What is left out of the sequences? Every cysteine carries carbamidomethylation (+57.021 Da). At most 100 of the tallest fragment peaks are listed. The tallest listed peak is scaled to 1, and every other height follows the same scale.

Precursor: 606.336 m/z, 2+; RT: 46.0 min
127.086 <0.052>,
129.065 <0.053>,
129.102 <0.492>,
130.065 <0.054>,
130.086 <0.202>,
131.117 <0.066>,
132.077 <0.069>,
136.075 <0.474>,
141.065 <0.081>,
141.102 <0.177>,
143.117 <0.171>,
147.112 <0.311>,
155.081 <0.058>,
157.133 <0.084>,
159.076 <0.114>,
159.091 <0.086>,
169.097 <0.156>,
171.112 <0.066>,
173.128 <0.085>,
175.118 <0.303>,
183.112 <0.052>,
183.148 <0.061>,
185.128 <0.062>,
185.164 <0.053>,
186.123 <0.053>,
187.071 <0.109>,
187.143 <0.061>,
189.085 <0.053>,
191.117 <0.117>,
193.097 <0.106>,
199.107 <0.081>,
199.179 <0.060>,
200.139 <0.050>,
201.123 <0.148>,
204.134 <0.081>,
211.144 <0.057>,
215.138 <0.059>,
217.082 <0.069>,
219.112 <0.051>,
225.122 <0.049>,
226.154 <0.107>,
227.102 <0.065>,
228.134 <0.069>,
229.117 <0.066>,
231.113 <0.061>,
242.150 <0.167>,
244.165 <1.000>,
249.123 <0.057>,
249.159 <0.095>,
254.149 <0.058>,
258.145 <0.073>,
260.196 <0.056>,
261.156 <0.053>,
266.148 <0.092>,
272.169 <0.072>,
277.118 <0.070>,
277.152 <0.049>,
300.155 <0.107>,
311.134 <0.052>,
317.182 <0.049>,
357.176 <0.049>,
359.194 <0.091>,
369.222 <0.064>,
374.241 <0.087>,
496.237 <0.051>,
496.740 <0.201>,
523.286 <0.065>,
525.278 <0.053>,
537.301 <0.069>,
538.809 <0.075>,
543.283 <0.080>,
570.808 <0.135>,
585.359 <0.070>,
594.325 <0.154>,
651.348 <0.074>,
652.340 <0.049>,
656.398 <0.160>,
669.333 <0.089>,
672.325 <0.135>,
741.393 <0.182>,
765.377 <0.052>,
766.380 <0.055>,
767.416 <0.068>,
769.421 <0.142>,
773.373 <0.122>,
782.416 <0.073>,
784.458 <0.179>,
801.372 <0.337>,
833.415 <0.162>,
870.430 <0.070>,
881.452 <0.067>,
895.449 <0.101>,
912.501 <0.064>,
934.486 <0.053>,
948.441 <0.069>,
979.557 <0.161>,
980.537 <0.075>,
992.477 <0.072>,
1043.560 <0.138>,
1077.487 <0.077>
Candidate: ADLQQALLDPK
Estimated confidence: firm
Chemical formula: C53H90N14O18
Calculated mass: 1210.6558 Da
Explained intensity: 29%
Observed mass: 1210.657 Da
Residues the ladder does not order: none
Assigned peaks: y1-H2O at 129.102, y1-NH3 at 130.086, y1 at 147.112, a2 at 159.076, b2 at 187.071, y2-H2O at 226.154, y2 at 244.165, b3 at 300.155, int. DLQ at 357.176, y3 at 359.194, y10++ at 570.808, y5 at 585.359, y6 at 656.398, y7-NH3 at 767.416, y7 at 784.458, y8 at 912.501
Looks chimeric with: LRGSEEEFEFGYNLK, charge 3, m/z 606.63; its peaks: y2 at 260.196, y3 at 374.241, y4 at 537.301, y5 at 594.325, b6 at 672.325, y6 at 741.393, b7 at 801.372, y7 at 870.430, b8 at 948.441, b9 at 1077.487

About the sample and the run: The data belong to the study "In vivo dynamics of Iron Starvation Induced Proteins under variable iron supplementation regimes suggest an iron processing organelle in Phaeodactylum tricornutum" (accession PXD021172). Organism: Phaeodactylum tricornutum. Experimental condition: material: cells. Proteolysis: trypsin. Acquisition instrument: Q Exactive Plus.